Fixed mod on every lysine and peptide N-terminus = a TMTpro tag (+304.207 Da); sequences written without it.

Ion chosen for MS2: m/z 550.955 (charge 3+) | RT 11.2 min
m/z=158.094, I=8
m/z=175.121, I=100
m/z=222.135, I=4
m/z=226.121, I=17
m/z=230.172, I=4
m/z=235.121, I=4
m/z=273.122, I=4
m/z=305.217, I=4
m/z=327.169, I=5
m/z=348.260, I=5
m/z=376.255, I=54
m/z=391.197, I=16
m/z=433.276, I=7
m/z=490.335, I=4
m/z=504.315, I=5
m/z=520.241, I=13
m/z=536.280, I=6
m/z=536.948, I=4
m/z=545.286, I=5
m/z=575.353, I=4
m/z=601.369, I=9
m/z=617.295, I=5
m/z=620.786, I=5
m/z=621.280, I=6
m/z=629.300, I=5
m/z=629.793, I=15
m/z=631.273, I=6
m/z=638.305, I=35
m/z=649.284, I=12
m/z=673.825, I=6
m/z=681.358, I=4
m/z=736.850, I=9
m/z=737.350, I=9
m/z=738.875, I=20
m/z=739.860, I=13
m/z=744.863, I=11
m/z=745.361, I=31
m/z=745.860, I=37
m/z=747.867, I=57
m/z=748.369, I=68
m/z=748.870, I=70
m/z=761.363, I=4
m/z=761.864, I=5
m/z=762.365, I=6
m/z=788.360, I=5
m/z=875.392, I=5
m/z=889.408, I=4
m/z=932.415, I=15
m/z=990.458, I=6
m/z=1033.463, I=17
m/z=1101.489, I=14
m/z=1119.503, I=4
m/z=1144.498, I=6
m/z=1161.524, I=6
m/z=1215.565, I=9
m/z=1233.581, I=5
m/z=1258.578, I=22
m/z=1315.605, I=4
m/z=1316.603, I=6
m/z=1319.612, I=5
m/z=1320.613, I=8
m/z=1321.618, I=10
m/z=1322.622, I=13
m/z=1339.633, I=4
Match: APQTGSREETDR [99%]
PTMs: only the fixed ones
Intensity explained: 45%
Cleavages seen: 7 of 11
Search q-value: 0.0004
Species: Mus musculus
Measured neutral mass: 1649.843 Da
Interpreted peaks: 158.094 (y1-17) | 175.121 (y1) | 226.121 (int PQ) | 273.122 (y2-17) | 305.217 (intact tag) | 327.169 (int PQT) | 348.260 (a1) | 376.255 (b1) | 391.197 (y3) | 520.241 (y4) | 601.369 (b3) | 629.300 (y11-18^2) | 629.793 (y11-17^2) | 631.273 (y5-18) | 638.305 (y11^2) | 649.284 (y5) | 681.358 (b10^2) | 738.875 (b11^2) | 788.360 (y6-17) | 875.392 (y7-17) | 932.415 (y8-17) | 1033.463 (y9-17) | 1161.524 (y10-17) | 1258.578 (y11-17)

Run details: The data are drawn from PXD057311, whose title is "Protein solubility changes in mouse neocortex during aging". Source organism: Mus musculus. The sample: run type: fraction series; material: neocortex; fraction: basic pH fraction 30. The protease here was trypsin. The instrument was Orbitrap Exploris 480, and the fragmentation method was HCD.